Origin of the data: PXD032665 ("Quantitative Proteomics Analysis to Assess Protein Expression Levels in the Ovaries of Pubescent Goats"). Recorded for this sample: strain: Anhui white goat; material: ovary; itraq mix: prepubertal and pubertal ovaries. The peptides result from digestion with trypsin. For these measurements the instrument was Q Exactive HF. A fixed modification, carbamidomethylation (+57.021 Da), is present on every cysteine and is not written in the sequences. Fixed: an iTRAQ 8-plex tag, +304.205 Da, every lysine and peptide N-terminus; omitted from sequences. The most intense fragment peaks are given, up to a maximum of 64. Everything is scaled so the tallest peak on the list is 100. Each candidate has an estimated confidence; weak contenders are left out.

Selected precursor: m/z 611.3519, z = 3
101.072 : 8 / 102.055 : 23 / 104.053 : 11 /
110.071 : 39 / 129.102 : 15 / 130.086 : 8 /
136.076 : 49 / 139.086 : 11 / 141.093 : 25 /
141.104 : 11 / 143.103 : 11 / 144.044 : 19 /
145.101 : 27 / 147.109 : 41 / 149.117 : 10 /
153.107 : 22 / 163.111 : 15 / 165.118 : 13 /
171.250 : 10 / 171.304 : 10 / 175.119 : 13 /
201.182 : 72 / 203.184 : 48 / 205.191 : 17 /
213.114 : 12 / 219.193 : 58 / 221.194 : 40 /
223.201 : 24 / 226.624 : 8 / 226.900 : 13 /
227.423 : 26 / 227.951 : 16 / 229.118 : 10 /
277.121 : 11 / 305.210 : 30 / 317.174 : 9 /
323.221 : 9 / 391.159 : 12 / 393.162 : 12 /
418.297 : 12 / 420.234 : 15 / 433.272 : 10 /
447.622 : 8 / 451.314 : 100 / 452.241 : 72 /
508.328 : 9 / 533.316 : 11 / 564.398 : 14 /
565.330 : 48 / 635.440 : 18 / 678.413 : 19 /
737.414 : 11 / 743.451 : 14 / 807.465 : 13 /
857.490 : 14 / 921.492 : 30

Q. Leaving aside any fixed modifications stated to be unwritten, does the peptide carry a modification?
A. Modified: yes (oxidation on M1).

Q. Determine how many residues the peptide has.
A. 10 residues long.

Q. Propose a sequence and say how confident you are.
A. M(ox)IIENFEALK
Confidence: 99%
Other candidates: none close

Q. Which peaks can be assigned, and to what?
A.
ion	m/z
immonium E	102.055
immonium M	104.053
whole tag	305.210
int(ENF)	391.159
y1	451.314
b1	452.241
y2	564.398
b2	565.330
y3	635.440
b3	678.413
b4-CH4SO	743.451
b4	807.465
b5	921.492

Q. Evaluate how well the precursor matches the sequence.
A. The calculated m/z equals 611.3531; accordingly, the error equals -2.0 ppm.

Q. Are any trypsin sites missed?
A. None.